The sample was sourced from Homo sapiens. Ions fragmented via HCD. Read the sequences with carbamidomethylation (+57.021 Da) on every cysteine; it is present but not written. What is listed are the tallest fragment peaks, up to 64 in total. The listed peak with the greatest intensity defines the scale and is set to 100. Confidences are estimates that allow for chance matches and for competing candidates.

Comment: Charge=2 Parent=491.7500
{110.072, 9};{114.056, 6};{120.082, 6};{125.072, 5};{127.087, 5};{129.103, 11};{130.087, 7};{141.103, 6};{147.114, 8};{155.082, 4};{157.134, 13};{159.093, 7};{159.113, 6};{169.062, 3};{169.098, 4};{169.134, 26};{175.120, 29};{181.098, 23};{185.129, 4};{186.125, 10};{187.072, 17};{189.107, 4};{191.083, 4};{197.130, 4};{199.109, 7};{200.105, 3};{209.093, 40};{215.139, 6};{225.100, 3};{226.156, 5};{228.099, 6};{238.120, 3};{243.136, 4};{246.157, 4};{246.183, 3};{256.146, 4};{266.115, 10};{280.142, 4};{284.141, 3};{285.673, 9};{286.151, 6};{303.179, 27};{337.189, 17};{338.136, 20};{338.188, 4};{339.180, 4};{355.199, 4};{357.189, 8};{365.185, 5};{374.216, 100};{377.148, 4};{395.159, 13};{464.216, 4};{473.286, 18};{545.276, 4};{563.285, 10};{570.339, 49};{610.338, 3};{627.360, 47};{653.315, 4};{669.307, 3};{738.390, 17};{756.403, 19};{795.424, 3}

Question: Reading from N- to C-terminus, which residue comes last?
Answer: Arginine (R).

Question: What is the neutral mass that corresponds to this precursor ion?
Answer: 981.485 Da [(m/z − 1.00728) × 2].

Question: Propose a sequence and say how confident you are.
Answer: EPEGPVAQR
Match confidence: 90%
Next best: none close

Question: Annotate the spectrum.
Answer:
  127.087 GP-CO internal
  155.082 GP internal
  169.062 EG-H2O internal
  169.134 PV-CO internal
  175.120 y(1)
  187.072 EG internal
  197.130 PV internal
  199.109 a(2)
  200.105 AQ internal
  209.093 b(2)-H2O
  285.673 y(5)++
  286.151 y(2)-NH3
  303.179 y(2)
  338.136 b(3)-H2O
  357.189 y(3)-NH3
  374.216 y(3)
  395.159 b(4)-H2O
  473.286 y(4)
  570.339 y(5)
  610.338 y(6)-NH3
  627.360 y(6)
  738.390 y(7)-H2O
  756.403 y(7)

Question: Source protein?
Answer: KIF-binding protein (KIFBP, Q96EK5), residues 82 to 90.

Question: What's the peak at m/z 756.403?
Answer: m/z: 756.403 | Ion: y(7) | Description: the last 7 residues (EGPVAQR), charge 1+

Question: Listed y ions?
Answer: y1, y2, y3, y4, y5, y6 and y7.

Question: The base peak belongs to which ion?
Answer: The ion observed at m/z 374.216 is y(3). It represents the last 3 residues (AQR), charge 1+.